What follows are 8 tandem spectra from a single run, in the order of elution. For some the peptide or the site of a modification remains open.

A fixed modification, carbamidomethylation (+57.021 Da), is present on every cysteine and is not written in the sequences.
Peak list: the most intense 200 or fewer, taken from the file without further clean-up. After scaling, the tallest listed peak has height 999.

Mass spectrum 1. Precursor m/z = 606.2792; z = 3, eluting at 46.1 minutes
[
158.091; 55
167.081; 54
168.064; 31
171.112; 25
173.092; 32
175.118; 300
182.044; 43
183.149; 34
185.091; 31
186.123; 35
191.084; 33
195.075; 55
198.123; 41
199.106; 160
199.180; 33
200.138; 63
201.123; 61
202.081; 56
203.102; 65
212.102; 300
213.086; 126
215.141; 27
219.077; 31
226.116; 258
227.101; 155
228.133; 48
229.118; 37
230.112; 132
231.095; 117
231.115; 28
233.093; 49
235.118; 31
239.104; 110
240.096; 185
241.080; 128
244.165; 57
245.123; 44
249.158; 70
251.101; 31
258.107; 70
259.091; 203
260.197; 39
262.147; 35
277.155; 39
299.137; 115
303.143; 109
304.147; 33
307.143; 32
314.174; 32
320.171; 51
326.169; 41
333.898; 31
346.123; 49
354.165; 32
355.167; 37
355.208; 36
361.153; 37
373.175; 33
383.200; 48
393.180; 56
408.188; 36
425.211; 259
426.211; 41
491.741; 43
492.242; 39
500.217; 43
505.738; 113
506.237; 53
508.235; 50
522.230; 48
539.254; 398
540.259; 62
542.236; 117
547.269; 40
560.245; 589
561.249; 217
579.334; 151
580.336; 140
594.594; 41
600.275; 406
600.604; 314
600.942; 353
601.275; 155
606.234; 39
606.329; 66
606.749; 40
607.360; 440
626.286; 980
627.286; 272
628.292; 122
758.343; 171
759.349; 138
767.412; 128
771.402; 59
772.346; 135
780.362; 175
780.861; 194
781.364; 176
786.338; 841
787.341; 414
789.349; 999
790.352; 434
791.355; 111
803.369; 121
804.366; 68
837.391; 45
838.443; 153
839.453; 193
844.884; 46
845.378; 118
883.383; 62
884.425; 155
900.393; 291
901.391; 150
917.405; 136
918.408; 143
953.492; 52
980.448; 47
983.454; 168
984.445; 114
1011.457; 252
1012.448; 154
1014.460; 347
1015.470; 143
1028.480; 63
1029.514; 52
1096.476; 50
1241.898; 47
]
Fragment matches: none made
Sequence: none found

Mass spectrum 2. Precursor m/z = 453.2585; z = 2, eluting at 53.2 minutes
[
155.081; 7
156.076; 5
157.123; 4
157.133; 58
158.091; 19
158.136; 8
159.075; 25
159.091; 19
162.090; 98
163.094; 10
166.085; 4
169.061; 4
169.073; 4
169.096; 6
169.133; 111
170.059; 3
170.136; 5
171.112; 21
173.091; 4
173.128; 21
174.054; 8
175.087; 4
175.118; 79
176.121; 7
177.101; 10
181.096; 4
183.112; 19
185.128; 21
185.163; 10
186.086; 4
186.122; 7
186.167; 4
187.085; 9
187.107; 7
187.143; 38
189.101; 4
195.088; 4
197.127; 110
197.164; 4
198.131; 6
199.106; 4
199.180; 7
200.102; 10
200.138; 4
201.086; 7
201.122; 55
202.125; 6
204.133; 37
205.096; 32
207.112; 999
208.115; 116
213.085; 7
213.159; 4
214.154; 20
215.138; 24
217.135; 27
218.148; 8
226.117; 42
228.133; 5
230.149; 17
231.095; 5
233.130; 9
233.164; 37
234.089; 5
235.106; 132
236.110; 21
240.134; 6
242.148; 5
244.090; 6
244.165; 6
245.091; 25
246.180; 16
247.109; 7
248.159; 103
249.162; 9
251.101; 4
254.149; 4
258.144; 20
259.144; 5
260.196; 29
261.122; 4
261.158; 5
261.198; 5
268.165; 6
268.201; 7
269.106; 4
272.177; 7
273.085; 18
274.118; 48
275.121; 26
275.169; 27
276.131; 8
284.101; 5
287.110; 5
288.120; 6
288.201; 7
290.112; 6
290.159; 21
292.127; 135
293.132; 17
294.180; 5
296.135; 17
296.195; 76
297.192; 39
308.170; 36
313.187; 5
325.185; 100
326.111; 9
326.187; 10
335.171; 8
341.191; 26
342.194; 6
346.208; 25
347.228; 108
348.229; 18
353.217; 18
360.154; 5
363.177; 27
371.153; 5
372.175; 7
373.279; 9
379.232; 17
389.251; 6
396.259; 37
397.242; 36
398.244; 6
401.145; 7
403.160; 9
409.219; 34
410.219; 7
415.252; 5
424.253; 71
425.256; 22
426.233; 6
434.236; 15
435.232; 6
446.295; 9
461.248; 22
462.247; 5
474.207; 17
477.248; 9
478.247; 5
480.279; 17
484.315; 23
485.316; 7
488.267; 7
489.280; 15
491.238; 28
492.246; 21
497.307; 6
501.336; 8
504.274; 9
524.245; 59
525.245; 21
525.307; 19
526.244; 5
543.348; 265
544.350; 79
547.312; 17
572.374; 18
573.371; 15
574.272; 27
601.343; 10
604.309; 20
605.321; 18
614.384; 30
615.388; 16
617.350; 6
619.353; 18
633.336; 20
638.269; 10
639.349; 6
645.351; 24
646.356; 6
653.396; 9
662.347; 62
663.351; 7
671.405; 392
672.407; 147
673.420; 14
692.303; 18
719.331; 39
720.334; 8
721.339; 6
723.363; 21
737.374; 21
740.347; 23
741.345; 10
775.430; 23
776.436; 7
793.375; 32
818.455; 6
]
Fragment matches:
  248.16 y2
  347.23 y3
  446.30 y4
  543.35 y5
  272.18 y5^2
  614.38 y6
  671.41 y7
  235.11 b2
  292.13 b3
  230.15 y2-H2O
  215.14 y4-NH3^2
  653.40 y7-H2O
  274.12 b3-H2O
  207.11 a2
  169.10 int(AP)
  169.13 int(PV-CO)
  173.13 int(VT-CO)
  177.10 int(FG-CO)
  183.11 int(VT-H2O)
  197.13 int(PV)
  201.12 int(VT)
  205.10 int(FG)
  226.12 int(GAP)
  268.17 int(APV)
  276.13 int(FGA)
  296.20 int(PVV)
  325.19 int(GAPV)
  397.24 int(PVVT)
  170.14 int(PV-CO) 13C
  198.13 int(PV) 13C
  202.13 int(VT) 13C
  208.12 a2 13C
  236.11 b2 13C
  249.16 y2 13C
  293.13 b3 13C
  326.19 int(GAPV) 13C
  348.23 y3 13C
  398.24 int(PVVT) 13C
  544.35 y5 13C
  615.39 y6 13C
  672.41 y7 13C
Sequence: SFGAPVVTK, 0.70; alternatively another sequence or form, 0.30

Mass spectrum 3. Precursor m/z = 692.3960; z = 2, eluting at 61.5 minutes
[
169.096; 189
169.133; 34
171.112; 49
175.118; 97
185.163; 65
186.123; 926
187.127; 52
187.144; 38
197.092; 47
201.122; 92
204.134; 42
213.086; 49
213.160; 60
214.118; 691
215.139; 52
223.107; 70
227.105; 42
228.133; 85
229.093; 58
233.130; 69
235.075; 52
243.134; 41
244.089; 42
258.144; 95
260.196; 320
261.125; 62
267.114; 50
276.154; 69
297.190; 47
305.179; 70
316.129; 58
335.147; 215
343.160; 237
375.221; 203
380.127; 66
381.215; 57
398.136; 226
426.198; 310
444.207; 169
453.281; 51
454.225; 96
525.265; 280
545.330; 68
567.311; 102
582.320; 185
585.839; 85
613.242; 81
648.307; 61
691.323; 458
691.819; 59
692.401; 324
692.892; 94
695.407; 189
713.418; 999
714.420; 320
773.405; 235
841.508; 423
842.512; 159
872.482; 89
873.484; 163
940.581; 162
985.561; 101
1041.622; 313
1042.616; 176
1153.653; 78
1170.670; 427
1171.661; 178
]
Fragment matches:
  260.20 y2
  713.42 y7
  841.51 y8
  940.58 y9
  1041.62 y10
  1170.67 y11
  585.84 y11^2
  214.12 b2
  343.16 b3
  444.21 b4
  695.41 y7-H2O
  1153.65 y11-NH3
  197.09 b2-NH3
  426.20 b4-H2O
  525.27 b5-H2O
  186.12 a2
  171.11 int(GL)
  201.12 int(TV)
  215.14 int(LE-CO)
  228.13 int(GGL)
  243.13 int(LE)
  454.23 int(PGGLE)
  567.31 int(PGGLEL)
  187.13 a2 13C
  714.42 y7 13C
  842.51 y8 13C
Sequence: NVETVKPGGLELK, 0.95
Chemical formula: C61H106N16O20 | Order not fixed by the main ion series: N1-V2, P7-E11, L12-K13

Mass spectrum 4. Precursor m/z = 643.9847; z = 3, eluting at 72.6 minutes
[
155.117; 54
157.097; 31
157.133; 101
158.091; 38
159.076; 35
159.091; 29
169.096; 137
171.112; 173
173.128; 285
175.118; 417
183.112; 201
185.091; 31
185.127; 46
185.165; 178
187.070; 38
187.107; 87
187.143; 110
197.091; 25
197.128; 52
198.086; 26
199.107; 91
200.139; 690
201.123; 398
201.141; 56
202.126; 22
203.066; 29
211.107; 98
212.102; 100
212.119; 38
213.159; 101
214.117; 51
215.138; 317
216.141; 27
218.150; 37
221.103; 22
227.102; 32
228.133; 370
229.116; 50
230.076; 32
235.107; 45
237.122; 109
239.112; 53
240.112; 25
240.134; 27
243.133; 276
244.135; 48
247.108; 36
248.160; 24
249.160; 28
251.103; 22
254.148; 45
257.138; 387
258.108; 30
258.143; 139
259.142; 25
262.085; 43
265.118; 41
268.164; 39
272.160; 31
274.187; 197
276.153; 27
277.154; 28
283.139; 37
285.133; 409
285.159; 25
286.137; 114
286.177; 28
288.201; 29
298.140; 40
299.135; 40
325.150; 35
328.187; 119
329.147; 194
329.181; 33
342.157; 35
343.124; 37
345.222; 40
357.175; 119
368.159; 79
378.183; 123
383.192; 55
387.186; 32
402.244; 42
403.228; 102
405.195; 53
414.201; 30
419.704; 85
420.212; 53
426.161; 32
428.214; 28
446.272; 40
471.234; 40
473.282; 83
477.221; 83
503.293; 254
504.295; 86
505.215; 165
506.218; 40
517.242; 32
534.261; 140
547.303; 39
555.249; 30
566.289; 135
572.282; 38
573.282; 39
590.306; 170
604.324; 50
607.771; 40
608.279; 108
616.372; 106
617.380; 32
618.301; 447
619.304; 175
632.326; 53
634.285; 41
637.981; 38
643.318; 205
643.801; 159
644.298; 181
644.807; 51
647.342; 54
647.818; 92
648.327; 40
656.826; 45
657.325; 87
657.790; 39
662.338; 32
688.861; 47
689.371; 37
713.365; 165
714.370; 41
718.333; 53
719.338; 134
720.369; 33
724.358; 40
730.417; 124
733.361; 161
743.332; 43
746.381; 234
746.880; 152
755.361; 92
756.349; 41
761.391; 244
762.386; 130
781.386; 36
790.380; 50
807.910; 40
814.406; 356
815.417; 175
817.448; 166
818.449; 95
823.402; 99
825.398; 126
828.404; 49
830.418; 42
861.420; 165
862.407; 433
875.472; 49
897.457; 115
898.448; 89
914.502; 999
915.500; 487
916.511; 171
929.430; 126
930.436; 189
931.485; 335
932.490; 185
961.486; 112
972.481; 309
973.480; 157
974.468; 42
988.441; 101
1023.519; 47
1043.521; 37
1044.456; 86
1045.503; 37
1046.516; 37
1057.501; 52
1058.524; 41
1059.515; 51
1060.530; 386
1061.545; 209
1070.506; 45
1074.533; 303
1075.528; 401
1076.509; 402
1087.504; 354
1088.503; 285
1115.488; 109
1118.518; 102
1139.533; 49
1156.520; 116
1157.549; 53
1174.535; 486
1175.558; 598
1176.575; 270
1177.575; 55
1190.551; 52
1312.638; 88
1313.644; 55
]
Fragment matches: none made
Sequence: none found

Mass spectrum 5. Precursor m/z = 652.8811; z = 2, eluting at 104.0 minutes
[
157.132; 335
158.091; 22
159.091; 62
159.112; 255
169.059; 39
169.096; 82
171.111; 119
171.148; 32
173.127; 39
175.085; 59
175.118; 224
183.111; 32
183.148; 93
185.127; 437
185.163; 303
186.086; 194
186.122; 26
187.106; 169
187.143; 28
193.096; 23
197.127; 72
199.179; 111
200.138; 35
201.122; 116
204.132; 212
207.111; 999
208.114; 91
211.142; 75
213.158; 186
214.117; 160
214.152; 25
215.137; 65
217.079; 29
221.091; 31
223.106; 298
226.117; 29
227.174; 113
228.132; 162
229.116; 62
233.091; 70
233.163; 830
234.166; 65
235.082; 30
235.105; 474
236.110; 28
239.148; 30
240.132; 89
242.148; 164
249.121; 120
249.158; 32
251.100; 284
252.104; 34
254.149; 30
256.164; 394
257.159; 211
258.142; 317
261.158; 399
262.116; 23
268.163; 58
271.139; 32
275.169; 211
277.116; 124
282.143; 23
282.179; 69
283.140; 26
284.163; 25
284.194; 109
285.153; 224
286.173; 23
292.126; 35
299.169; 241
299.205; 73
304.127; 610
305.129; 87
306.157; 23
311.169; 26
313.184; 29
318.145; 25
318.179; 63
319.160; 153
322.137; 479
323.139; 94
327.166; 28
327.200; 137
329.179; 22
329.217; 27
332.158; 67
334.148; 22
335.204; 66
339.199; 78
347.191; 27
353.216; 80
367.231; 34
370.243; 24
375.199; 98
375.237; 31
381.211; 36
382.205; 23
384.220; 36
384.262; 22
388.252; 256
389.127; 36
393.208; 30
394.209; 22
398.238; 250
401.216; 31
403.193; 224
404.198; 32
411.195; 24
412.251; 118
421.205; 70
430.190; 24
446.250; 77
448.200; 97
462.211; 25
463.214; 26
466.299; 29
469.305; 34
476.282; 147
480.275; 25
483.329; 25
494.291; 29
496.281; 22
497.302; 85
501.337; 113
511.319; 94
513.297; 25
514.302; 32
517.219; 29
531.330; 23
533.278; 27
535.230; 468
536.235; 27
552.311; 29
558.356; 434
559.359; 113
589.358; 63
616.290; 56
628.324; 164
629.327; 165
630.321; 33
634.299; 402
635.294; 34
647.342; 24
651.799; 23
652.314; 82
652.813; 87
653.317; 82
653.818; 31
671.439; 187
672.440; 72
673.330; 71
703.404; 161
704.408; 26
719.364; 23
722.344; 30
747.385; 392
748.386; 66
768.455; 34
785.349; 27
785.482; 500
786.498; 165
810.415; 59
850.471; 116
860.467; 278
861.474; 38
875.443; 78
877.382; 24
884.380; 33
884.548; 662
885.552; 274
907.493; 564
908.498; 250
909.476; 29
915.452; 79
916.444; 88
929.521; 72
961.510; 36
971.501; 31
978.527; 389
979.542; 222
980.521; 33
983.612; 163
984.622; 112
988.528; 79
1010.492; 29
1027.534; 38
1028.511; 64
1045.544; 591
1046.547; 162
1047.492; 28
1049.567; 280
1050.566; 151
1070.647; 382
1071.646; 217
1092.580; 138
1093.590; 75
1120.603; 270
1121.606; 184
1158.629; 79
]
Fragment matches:
  275.17 y2
  388.25 y3
  501.34 y4
  558.36 y5
  671.44 y6
  785.48 y7
  884.55 y8
  983.61 y9
  1070.65 y10
  235.11 b2
  322.14 b3
  421.21 b4
  257.16 y2-H2O
  258.14 y2-NH3
  370.24 y3-H2O
  768.46 y7-NH3
  304.13 b3-H2O
  403.19 b4-H2O
  207.11 a2
  393.21 a4
  268.16 int(SVV-H2O)
  284.19 int(LGL)
  285.15 int(NLG)
  286.17 int(SVV)
  313.18 int(VVN)
  327.20 int(VNL)
  384.22 int(VNLG)
  398.24 int(NLGL)
  412.25 int(GLIQ)
  208.11 a2 13C
  236.11 b2 13C
  305.13 b3-H2O 13C
  323.14 b3 13C
  404.20 b4-H2O 13C
  559.36 y5 13C
  672.44 y6 13C
  885.55 y8 13C
  984.62 y9 13C
  1071.65 y10 13C
Sequence: AYSVVNLGLIQK, 0.99
Chemical formula: C60H101N15O17 | Order not fixed by the main ion series: A1-Y2, Q11-K12
Apparently also in the isolation window: FLGQLLVSEDGK [z=2] - y2 204.13, b2 261.16, b3 318.18, y3 319.16, y4 448.20, y5 535.23, y6 634.30, y7 747.39, y8 860.47, y9 988.53, y10 1045.54, y11 1158.63

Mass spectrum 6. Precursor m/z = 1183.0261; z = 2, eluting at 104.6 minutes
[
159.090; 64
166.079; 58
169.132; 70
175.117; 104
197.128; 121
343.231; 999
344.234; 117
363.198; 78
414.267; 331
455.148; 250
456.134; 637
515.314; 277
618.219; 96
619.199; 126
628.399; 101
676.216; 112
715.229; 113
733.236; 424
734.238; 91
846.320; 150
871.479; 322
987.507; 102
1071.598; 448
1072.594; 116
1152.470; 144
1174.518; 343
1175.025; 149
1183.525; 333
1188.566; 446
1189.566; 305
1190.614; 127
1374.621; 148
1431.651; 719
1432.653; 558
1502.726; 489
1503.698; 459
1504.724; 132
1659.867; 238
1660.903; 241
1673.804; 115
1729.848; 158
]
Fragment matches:
  343.23 y3
  414.27 y4
  515.31 y5
  628.40 y6
  871.48 y9
  1188.57 y12
  1374.62 y13
  1431.65 y14
  1729.85 y18
  455.15 b5-H2O
  456.13 b5-NH3
  618.22 b6-H2O
  619.20 b6-NH3
  676.22 b7-NH3
  733.24 b8-NH3
  846.32 b9-NH3
  1174.52 precursor-NH3^2
  169.13 int(PV-CO)
  197.13 int(PV)
  159.09 immonium W
  344.23 y3 13C
  734.24 b8-NH3 13C
  1175.03 precursor-NH3^2 13C
  1189.57 y12 13C
  1432.65 y14 13C
Sequence: QGDGDYGGIAGWSDDGADITAPVK, 0.90
Chemical formula: C101H149N27O39 | Order not fixed by the main ion series: Q1-Y6, G7-A10, S13-D15, G16-D18, P22-K24

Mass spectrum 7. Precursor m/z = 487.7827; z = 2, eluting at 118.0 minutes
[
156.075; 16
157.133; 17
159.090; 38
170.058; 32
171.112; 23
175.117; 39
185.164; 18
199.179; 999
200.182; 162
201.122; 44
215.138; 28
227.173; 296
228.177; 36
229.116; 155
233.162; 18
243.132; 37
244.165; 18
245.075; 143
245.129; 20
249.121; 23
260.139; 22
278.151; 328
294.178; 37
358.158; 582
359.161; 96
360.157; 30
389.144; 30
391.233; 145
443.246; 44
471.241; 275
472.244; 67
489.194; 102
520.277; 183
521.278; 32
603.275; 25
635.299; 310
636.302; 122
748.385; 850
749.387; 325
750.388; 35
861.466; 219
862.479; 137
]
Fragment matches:
  278.15 y2
  391.23 y3
  520.28 y4
  635.30 y5
  748.39 y6
  861.47 y7
  227.17 b2
  260.14 y2-H2O
  199.18 a2
  201.12 int(LD-CO)
  215.14 int(EI-CO)
  229.12 int(LD)
  243.13 int(EI)
  245.08 int(DE)
  245.13 int(IM)
  358.16 int(LDE)
  471.24 int(LLDE)
  489.19 int(DEIM)
  200.18 a2 13C
  228.18 b2 13C
  359.16 int(LDE) 13C
  472.24 int(LLDE) 13C
  521.28 y4 13C
  636.30 y5 13C
  749.39 y6 13C
  750.39 y6 13C2
Sequence: ILLDEIMK, 0.95
Chemical formula: C44H79N9O13S | Order not fixed by the main ion series: M7-K8

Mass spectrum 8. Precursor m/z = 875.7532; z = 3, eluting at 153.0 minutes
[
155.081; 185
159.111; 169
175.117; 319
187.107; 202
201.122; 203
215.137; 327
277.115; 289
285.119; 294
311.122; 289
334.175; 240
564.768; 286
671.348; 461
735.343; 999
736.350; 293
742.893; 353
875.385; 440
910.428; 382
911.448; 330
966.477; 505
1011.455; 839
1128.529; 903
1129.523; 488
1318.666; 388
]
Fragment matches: none made
Sequence: unidentified

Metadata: Digestion was done with trypsin. These spectra were measured on Q Exactive.